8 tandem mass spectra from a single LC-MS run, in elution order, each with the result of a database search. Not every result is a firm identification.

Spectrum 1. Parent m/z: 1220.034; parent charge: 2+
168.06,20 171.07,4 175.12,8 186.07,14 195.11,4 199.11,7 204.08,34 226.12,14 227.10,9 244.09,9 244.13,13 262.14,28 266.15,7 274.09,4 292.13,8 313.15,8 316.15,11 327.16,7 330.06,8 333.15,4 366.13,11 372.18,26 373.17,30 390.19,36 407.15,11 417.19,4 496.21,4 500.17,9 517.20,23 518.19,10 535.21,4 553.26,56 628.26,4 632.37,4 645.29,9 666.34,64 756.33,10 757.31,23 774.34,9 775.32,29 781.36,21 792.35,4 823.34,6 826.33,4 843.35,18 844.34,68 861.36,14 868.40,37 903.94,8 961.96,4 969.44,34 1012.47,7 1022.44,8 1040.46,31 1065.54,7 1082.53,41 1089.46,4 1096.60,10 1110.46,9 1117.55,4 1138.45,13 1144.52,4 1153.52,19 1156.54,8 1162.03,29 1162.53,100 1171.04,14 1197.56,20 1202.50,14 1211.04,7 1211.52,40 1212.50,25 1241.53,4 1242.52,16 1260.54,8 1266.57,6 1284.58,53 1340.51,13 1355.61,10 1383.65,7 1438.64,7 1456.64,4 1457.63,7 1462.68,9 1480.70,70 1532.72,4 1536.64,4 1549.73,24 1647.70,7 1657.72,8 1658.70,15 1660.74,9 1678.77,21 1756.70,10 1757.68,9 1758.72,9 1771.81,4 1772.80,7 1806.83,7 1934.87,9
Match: QGFSDKES(ph)PVSDLTSDLYQDK, 99%
Fragment assignments: int. QD (244.09); y2-H2O+ (244.13); y2+ (262.14); int. YQ (292.13); int. SDL (316.15); b3+ (333.15); y3-H2O+ (372.18); y3-NH3+ (373.17); y3+ (390.19); int. YQD (407.15); int. SDLT (417.19); b5-H2O+ (517.20); b5+ (535.21); y4+ (553.26); b6-H2O+ (645.29); y5+ (666.34); b7-H2O+ (774.34); b7-NH3+ (775.32); y6+ (781.36); b7+ (792.35); b8-H3PO4+ (861.36); y7+ (868.40); y16-H3PO4++ (903.94); y8+ (969.44); b19-H3PO4++ (1040.46); y9+ (1082.53); b19++ (1089.46); b11-H3PO4+ (1144.52); parent-H3PO4++ (1171.04); y10+ (1197.56); parent-NH3++ (1211.52); y11-H2O+ (1266.57); y11+ (1284.58); y12+ (1383.65); y13+ (1480.70); y14-H3PO4+ (1549.73); y14+ (1647.70); y15-H3PO4+ (1678.77); y15-H2O+ (1758.72)

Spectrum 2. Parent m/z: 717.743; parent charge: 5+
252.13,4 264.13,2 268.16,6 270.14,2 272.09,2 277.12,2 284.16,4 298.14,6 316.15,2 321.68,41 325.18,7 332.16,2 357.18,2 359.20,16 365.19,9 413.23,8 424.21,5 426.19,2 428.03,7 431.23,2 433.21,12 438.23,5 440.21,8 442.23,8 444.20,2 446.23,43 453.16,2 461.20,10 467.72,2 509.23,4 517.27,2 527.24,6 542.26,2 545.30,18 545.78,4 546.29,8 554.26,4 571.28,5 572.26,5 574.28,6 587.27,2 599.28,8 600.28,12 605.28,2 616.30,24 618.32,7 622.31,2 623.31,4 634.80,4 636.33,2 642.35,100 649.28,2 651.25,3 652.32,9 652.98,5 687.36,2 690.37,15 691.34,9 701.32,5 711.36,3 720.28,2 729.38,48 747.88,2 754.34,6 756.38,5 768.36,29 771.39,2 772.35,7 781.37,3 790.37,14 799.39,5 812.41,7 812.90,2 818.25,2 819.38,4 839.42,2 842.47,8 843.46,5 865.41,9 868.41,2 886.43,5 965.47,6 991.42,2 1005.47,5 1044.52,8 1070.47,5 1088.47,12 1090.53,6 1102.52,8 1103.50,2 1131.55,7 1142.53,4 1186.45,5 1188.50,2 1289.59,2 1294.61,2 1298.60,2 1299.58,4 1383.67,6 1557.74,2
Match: SSPGLYNAPVQDSLQPTAVS(ph)PTYSSDISPVSPSR, 80%; else other, 20%
Fragment assignments: int. PTA-H2O (252.13); int. PGL (268.16); int. PTA (270.14); int. SPV (284.16); int. DSL-H2O (298.14); int. DSL (316.15); y6++ (321.68); int. PVQ (325.18); y3+ (359.20); y7++ (365.19); y8-NH3++ (413.23); b5-H2O+ (424.21); int. PGLY (431.23); int. PVQD (440.21); b5+ (442.23); int. QDSL (444.20); y4+ (446.23); int. YSSD (453.16); int. PVQDS (527.24); y5+ (545.30); b6-H2O+ (587.27); b6+ (605.28); int. PGLYNA (616.30); y6+ (642.35); int. PTYSSD (651.25); b7-H2O+ (701.32); y7+ (729.38); b8-H2O+ (772.35); y15-H3PO4++ (781.37); b8+ (790.37); y8+ (842.47); y19-H3PO4++ (965.47); y19-H2O++ (1005.47); y10+ (1044.52); y11+ (1131.55); y12+ (1294.61); b13-H2O+ (1298.60); b13-NH3+ (1299.58); b15+ (1557.74)

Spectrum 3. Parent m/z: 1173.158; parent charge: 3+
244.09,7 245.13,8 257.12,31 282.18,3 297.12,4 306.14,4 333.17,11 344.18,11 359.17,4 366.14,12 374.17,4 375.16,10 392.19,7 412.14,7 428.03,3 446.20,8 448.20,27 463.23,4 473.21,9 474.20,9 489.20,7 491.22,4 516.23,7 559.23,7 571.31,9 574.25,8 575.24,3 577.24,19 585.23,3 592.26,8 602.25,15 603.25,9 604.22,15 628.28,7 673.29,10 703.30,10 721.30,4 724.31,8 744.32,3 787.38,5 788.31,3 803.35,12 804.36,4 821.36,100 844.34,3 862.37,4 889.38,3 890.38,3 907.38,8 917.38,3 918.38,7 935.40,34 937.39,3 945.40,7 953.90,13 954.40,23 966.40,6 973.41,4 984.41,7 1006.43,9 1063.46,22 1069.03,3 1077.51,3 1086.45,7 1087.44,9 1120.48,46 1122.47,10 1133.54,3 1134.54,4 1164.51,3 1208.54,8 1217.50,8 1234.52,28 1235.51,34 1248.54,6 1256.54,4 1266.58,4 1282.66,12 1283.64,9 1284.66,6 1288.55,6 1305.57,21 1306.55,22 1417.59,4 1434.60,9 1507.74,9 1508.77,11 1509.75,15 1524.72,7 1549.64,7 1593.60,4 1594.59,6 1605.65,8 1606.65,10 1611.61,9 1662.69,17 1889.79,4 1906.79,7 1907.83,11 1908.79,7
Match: GQAYATEWSDDESGNPFGGNEANGGANPFEDDAK, 90%
Fragment assignments: int. NE (244.09); int. PF (245.13); b3+ (257.12); int. AYA (306.14); y3+ (333.17); int. NPF (359.17); int. PFE (374.17); y4+ (448.20); a5+ (463.23); b5-H2O+ (473.21); b5-NH3+ (474.20); int. PFED (489.20); b5+ (491.22); y5-H2O+ (559.23); b6-H2O+ (574.25); b6-NH3+ (575.24); y5+ (577.24); b6+ (592.26); int. PFGGNE (602.25); int. PFEDD (604.22); b7-H2O+ (703.30); b7+ (721.30); y6+ (724.31); y7+ (821.36); b8-H2O+ (889.38); b8-H2O+ iso1 (890.38); b8+ (907.38); y8-H2O+ (917.38); y8-NH3+ (918.38); y8+ (935.40); y19-NH3++ (945.40); y19++ (953.90); y19++ iso1 (954.40); y9+ (1006.43); y10+ (1063.46); y11+ (1120.48); y12-NH3+ (1217.50); y12+ (1234.52); y13-NH3+ (1288.55); y13+ (1305.57); y14-NH3+ (1417.59); y14+ (1434.60); b15-H2O+ (1593.60); b15-NH3+ (1594.59); y16+ (1605.65); y16+ iso1 (1606.65); b15+ (1611.61); y17+ (1662.69); y19-NH3+ (1889.79); y19+ (1906.79)

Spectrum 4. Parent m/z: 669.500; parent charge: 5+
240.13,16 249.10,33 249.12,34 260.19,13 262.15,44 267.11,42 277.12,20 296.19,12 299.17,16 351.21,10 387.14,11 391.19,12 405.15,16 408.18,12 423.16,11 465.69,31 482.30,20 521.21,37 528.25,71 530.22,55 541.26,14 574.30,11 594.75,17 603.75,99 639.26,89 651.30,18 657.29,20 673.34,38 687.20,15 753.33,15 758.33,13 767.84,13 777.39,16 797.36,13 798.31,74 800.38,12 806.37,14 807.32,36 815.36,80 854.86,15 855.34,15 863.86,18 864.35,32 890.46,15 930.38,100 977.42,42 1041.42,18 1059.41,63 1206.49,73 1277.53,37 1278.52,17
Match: EHSS(ph)PSNSGTQHVQGIINLAFEDGTEHESR, 55%; else EHS(ph)SPSNSGTQHVQGIINLAFEDGTEHESR, 15%; else EHSSPS(ph)NSGTQHVQGIINLAFEDGTEHESR, 10%; else EHSSPSNS(ph)GTQHVQGIINLAFEDGTEHESR, 10%
The site of the modification is ambiguous.
Fragment assignments, taking the likeliest candidate: b2-H2O+ (249.10); int. FE-CO (249.12); y2+ (262.15); b2+ (267.11); int. FE (277.12); int. QGI (299.17); y3+ (391.19); y7++ (408.18); b4-H3PO4+ (423.16); y8++ (465.69); y9-H2O++ (521.21); y4+ (528.25); y9++ (530.22); y10-H2O++ (594.75); y10++ (603.75); y11++ (639.26); y5+ (657.29); b6-H2O+ (687.20); y6+ (758.33); b15-H2O++ (798.31); b15++ (807.32); y7+ (815.36); b16-NH3++ (855.34); b16++ (863.86); b16++ iso1 (864.35); y8+ (930.38); b18++ (977.42); y9-H2O+ (1041.42); y9+ (1059.41); y10+ (1206.49); y11+ (1277.53)

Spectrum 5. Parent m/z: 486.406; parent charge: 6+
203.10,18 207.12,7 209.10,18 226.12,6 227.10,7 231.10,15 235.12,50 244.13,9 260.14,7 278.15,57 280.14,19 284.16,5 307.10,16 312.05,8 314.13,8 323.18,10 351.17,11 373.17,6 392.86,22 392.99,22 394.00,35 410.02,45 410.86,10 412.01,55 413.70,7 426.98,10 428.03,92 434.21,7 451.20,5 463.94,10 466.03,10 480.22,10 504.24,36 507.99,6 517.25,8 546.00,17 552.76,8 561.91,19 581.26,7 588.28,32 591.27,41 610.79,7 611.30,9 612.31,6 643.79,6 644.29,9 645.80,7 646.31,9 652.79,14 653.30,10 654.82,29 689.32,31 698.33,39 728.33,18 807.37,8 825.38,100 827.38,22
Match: KDEGKAPHWTSASLTEAAAHPHSPEMK, 90%
Fragment assignments: int. TE-CO (203.10); int. PH-CO (207.12); int. AH (209.10); b2-H2O+ (226.12); b2-NH3+ (227.10); int. TE (231.10); int. PH (235.12); b2+ (244.13); y2-H2O+ (260.14); y2+ (278.15); int. AAH (280.14); int. SPE (314.13); int. AAAH (351.17); b3+ (373.17); y4+ (504.24); y9++ (517.25); y10++ (552.76); y11++ (588.28); y5+ (591.27); b11-NH3++ (610.79); y12-H2O++ (643.79); y12-NH3++ (644.29); b12-H2O++ (645.80); y12++ (652.79); b12++ (654.82); b13-H2O++ (689.32); b13++ (698.33); y6+ (728.33); y7-H2O+ (807.37); y7+ (825.38)

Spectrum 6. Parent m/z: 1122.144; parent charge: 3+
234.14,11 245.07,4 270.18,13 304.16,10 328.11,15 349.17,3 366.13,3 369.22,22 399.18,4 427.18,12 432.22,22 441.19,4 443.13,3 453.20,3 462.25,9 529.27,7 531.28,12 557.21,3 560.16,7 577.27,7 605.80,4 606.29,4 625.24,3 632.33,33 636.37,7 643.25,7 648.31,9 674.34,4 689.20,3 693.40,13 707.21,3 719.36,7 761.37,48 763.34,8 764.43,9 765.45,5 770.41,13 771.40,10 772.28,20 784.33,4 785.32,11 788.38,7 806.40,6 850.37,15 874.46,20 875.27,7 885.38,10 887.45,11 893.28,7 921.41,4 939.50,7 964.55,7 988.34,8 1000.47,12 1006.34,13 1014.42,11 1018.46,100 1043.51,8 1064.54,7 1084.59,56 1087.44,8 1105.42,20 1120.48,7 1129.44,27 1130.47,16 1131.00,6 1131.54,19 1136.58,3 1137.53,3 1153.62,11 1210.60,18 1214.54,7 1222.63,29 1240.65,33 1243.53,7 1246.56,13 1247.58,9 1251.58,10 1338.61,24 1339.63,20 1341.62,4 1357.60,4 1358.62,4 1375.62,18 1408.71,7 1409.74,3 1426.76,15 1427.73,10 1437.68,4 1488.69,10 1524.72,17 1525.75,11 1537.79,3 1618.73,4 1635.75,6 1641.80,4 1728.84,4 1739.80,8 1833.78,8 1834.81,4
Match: EAM(ox)DDEGELVPDDVSEEIEDLPASDADLDSK, 99%
Fragment assignments: y2+ (234.14); int. PDD (328.11); y3+ (349.17); int. VPDD (427.18); y4+ (462.25); int. PASDAD (557.21); b5-H2O+ (560.16); y5+ (577.27); int. PDDVSE (643.25); y6+ (648.31); b6-H2O+ (689.20); b6+ (707.21); y7+ (763.34); y8+ (850.37); b8-H2O+ (875.27); b8+ (893.28); y9+ (921.41); b9-H2O+ (988.34); b9+ (1006.34); y10+ (1018.46); b10+ (1105.42); y11+ (1131.54); y12+ (1246.56); y13-H2O+ (1357.60); y13+ (1375.62); y14+ (1488.69); y17+ (1833.78)

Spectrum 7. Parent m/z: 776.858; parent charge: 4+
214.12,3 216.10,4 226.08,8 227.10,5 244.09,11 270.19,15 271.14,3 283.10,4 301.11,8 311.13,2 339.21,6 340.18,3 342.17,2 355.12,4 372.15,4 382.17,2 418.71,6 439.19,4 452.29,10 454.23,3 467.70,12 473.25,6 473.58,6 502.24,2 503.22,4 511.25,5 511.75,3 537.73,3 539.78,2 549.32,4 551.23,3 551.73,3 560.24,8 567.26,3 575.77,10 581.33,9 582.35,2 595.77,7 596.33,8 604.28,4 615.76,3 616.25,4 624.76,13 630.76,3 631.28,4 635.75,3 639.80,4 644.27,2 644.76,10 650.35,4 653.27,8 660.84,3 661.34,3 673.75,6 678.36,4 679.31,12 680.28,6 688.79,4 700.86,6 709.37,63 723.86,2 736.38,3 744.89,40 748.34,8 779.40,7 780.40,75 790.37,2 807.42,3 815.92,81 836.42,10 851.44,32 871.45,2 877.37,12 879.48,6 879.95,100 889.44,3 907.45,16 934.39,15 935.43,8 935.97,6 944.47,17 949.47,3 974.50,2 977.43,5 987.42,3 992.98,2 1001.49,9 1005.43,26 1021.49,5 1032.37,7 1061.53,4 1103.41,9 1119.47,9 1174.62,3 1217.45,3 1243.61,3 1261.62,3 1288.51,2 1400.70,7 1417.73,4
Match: RLS(ph)LES(ph)EGANEGAAAAPELSALEEAFRR, 99%
Fragment assignments: int. AAA (214.12); int. NE-CO (216.10); int. NE-H2O (226.08); int. PE (227.10); int. NE (244.09); b2+ (270.19); int. GAAA (271.14); int. NEG-H2O (283.10); int. NEG (301.11); b3-H3PO4+ (339.21); int. PEL (340.18); int. EGAN (372.15); b7-H3PO4++ (439.19); b4-H3PO4+ (452.29); b8-H3PO4++ (467.70); y12+++ (473.25); y12+++ iso1 (473.58); b9-H3PO4++ (503.22); y9++ (539.78); y4+ (549.32); b10-H3PO4++ (560.24); b5-H3PO4+ (581.33); b11-H3PO4++ (624.76); b12-H3PO4++ (653.27); y11++ (660.84); y5-NH3+ (661.34); b11++ (673.75); y5+ (678.36); b5+ (679.31); b13-H3PO4++ (688.79); y12-NH3++ (700.86); y12++ (709.37); y13-NH3++ (736.38); y13++ (744.89); b6-H3PO4+ (748.34); y14++ (780.40); y6-NH3+ (790.37); y15++ (815.92); y16++ (851.44); y17-NH3++ (871.45); b7-H3PO4+ (877.37); y17++ (879.95); b8-H3PO4+ (934.39); y18-NH3++ (935.97); y18++ (944.47); y8-NH3+ (974.50); b27+++ (977.43); y19-NH3++ (992.98); y19++ (1001.49); b9-H3PO4+ (1005.43); b8+ (1032.37); y9-NH3+ (1061.53); b9+ (1103.41); b10-H3PO4+ (1119.47); y10-NH3+ (1174.62); b10+ (1217.45); y12-NH3+ (1400.70); y12+ (1417.73)

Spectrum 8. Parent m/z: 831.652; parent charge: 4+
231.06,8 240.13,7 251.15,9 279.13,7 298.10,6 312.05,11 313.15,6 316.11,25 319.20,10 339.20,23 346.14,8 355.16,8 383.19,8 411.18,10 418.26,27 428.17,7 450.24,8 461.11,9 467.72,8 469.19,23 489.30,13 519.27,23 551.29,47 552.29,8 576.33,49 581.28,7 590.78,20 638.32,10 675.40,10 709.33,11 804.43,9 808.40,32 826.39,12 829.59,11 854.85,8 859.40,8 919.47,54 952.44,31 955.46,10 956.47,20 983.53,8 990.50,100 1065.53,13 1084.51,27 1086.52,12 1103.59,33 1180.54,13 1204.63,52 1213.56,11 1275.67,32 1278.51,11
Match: HLSNVSSTGS(ph)IDMVDSPQLATLADEVSASLAK, 75%; else HLSNVSS(ph)TGSIDMVDSPQLATLADEVSASLAK, 10%; else HLSNVSSTGSIDMVDS(ph)PQLATLADEVSASLAK, 10%
The site of the modification is ambiguous.
Fragment assignments, taking the likeliest candidate: b2+ (251.15); int. ADE-H2O (298.10); int. SPQ (313.15); int. ADE (316.11); int. PQL (339.20); y4+ (418.26); int. DSPQ (428.17); y5+ (489.30); b5+ (551.29); y11++ (552.29); y6+ (576.33); b12-H3PO4++ (590.78); b6+ (638.32); y7+ (675.40); y8+ (804.43); b8-H2O+ (808.40); b8+ (826.39); y9+ (919.47); b10-H3PO4+ (952.44); y10+ (990.50); b11-H3PO4+ (1065.53); y11+ (1103.59); b12-H3PO4+ (1180.54); y12+ (1204.63); y13+ (1275.67); b12+ (1278.51)

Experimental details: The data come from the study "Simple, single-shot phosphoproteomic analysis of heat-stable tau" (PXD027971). The study covers Macaca mulatta and Rattus norvegicus. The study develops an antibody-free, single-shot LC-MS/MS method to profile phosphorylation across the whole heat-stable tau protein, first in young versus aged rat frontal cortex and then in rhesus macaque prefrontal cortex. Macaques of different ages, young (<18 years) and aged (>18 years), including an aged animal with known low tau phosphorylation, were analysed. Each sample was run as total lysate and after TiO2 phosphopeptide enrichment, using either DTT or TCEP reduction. The peptides result from digestion with trypsin. These spectra were measured on Q Exactive.